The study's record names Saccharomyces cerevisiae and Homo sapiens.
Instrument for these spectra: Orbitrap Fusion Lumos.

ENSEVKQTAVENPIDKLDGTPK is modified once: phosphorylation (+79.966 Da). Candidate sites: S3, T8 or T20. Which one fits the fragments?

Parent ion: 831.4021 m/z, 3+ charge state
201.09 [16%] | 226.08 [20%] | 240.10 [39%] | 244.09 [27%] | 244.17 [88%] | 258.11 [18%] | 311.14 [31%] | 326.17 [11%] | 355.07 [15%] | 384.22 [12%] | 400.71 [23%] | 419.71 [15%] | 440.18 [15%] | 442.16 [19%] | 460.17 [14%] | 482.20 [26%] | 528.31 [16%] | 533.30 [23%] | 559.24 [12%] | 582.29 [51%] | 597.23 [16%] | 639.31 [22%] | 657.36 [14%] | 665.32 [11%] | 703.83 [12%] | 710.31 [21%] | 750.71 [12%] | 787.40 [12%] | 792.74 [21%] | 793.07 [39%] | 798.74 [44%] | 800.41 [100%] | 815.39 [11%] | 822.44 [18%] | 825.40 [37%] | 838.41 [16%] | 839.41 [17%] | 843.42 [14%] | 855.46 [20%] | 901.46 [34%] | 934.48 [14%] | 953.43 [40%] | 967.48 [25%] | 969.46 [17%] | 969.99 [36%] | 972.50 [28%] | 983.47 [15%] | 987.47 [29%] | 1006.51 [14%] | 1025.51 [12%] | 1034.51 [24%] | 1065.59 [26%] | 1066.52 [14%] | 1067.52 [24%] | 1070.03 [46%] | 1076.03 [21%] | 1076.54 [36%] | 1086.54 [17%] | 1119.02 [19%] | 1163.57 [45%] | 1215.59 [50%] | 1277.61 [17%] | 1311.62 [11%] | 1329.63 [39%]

For y10²⁺ at 582.29, y10 at 1163.57 and b11 at 1215.59, T20 gives a match and placement on T8 gives none. y10²⁺ at 582.29, y10 at 1163.57 and b11 at 1215.59: consistent with T20, not with S3. The modified residue is T20: ENSEVKQTAVENPIDKLDGT(ph)PK.

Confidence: 0.99
Matched peaks: 226.08 [b2-H2O] | 244.09 [b2] | 244.17 [y2] | 326.17 [PID internal] | 384.22 [y4-H3PO4] | 419.71 [y7²⁺] | 442.16 [b4-H2O] | 460.17 [b4] | 482.20 [y4] | 533.30 [y10-H3PO4²⁺] | 559.24 [b5] | 582.29 [y10²⁺] | 597.23 [y5] | 639.31 [y11²⁺] | 665.32 [b12²⁺] | 703.83 [y12²⁺] | 710.31 [y6] | 787.40 [a7] | 798.74 [prec-H3PO4³⁺] | 815.39 [b7] | 825.40 [prec-H2O³⁺] | 838.41 [y7] | 839.41 [y15²⁺] | 855.46 [y8-H3PO4] | 953.43 [y8] | 967.48 [y17²⁺] | 969.46 [b9-H2O] | 987.47 [b9] | 1025.51 [b19-H2O²⁺] | 1034.51 [b19²⁺] | 1065.59 [y10-H3PO4] | 1066.52 [y9] | 1076.03 [b20-H3PO4²⁺] | 1076.54 [b20-H3PO4²⁺ M+1] | 1086.54 [b10] | 1163.57 [y10] | 1215.59 [b11] | 1277.61 [y11] | 1311.62 [b12-H2O] | 1329.63 [b12]